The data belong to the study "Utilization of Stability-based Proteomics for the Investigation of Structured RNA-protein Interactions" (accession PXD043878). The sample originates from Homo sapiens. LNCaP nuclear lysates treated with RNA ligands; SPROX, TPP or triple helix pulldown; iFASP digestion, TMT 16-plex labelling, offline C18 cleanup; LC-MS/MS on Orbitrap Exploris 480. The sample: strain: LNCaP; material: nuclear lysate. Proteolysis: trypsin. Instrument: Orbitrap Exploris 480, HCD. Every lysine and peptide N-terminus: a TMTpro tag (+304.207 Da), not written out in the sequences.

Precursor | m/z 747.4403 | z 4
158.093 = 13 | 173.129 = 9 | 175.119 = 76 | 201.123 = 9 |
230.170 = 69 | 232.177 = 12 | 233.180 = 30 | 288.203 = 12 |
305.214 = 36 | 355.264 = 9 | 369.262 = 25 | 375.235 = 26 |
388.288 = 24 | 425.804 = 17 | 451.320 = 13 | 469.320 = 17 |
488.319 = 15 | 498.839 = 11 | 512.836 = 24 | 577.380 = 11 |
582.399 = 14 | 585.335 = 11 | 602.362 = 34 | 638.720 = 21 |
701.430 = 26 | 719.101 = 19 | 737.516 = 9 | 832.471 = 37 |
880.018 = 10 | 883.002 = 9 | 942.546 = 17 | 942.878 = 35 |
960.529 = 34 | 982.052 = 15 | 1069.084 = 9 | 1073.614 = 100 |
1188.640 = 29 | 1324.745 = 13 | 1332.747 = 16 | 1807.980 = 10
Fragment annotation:
m/z 175.12: y1
m/z 288.20: y2
m/z 375.24: y3
m/z 488.32: y4
m/z 602.36: y5
m/z 701.43: y6
m/z 832.47: y7
m/z 960.53: y8
m/z 1073.61: y9
m/z 1188.64: y10
m/z 883.00: y13++
m/z 982.05: y15++
m/z 1069.08: y17++
m/z 737.52: b1
m/z 369.26: b1++
m/z 425.80: b2++
m/z 469.32: b3++
m/z 512.84: b4++
m/z 638.72: b10+++
m/z 719.10: b12+++
m/z 158.09: y1-NH3
m/z 585.34: y5-NH3
m/z 173.13: internal-IS-CO
m/z 201.12: internal-IS
m/z 305.21: tag ion
Matches:
* KISSPTGSKDLQMVNISLR (99%)
Molecular formula: C112[13C]21H231N29[15N]6O38S | Theoretical neutral mass: 2985.7467 Da | Precursor error: -4.9 ppm | Intensity explained: 68% | Bonds covered: 15 of 18 | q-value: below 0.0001 | Protein match: Prohibitin-2 (PHB2, Q99623) | Protein positions: 89-107 | Precursor neutral mass: 2985.732 Da